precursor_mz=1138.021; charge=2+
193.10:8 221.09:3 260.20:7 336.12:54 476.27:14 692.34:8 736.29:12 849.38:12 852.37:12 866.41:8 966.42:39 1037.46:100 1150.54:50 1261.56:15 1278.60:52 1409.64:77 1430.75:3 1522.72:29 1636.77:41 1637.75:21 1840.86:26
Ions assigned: y2 +IK (260.20) | y4 +SE (476.27) | y6 +SE (692.34) | y7 +C[Carbamidomethyl] (852.37) | y8 +N (966.42) | y9 +A (1037.46) | y10 +I (1150.54) | y11 +Q (1278.60) | y12 +M (1409.64) | y13 +L (1522.72) | y14 +N (1636.77) | y16 +GF (1840.86) | b2 +GY (221.09) | b3 +D (336.12) | b8 (866.41) | y11-NH3 (1261.56) | b7-NH3 (736.29) | b8-NH3 (849.38) | a2 (193.10)
Proposed sequence: GYDVGFNLMQIANC[Carbamidomethyl]SESEIK (99%)
Formula: C97H151N25O34S2 | Monoisotopic mass: 2274.0297 Da | Protein's organism: Pseudomonas putida

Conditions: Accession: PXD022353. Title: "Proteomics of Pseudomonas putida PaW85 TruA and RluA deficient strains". The sample comes from Pseudomonas putida KT2440. Experimental condition: strain: PaW85 (KT2440 isogenic); material: whole cells; genotype: rluA deletion; medium: M9 glucose + casamino acids; time: mid-log phase. Proteolytic enzyme: trypsin. Instrument: LTQ Orbitrap XL.